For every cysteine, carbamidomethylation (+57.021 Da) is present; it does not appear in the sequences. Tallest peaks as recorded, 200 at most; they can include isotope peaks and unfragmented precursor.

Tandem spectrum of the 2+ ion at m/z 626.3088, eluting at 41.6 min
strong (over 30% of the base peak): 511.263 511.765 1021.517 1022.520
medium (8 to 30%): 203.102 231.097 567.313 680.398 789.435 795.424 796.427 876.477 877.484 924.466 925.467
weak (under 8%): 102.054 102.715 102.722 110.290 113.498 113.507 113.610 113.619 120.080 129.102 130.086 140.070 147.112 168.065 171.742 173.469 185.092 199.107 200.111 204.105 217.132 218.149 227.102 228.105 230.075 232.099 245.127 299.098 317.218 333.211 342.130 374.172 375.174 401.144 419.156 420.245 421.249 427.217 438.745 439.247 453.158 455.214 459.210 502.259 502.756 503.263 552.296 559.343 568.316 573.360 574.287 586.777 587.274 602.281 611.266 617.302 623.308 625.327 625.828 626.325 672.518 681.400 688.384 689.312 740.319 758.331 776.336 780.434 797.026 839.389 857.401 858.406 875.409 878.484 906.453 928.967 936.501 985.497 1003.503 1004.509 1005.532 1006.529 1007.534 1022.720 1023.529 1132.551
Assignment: TEPEDLFSSVK, 0.99
Modifications: none
Elemental formula: C55H86N12O21
Explained intensity: 79%
Backbone bonds with an ion: 8 of 10
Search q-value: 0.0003
From protein: Serpine1 like protein (oga1, B6K6P6)
Taxon: Schizosaccharomyces japonicus
Precursor neutral mass: 1250.603 Da
Explained peaks: y9 2+ 511.263; y9 1021.517; y9 2+ 13C 511.765; y9 13C 1022.520; y7 795.424; a2 203.102; y8 924.466; b2 231.097; y7 13C 796.427; y8 13C 925.467; y5 567.313; y6 680.398; int(EP) 227.102; y4 420.245; int(PED) 342.130; int(EP-CO) 199.107; y9 13C2 1023.529; y9-H2O 2+ 502.259; y1 147.112; int(PEDL) 455.214; int(PEDLFS) 689.312; y5 13C 568.316; int(PEDLF) 602.281; y6 13C 681.400; y3 333.211; y9-H2O 1003.503; y8-H2O 906.453; imm(F) 120.080; a2 13C 204.105; y9-H2O 13C 1004.509; y9-H2O 2+ 13C 502.756; y10-H2O 1132.551; precursor-H2O 2+ 617.302; y9-H2O 2+ 13C2 503.263; y1-H2O 129.102; y1-NH3 130.086; y4 13C 421.249; int(EP) 13C 228.105; b2 13C 232.099; int(EP-CO) 13C 200.111; imm(E) 102.054

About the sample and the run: Sample: Schizosaccharomyces japonicus. Proteolysis was carried out with trypsin. Fragment spectra were generated by HCD and measured on Orbitrap Fusion.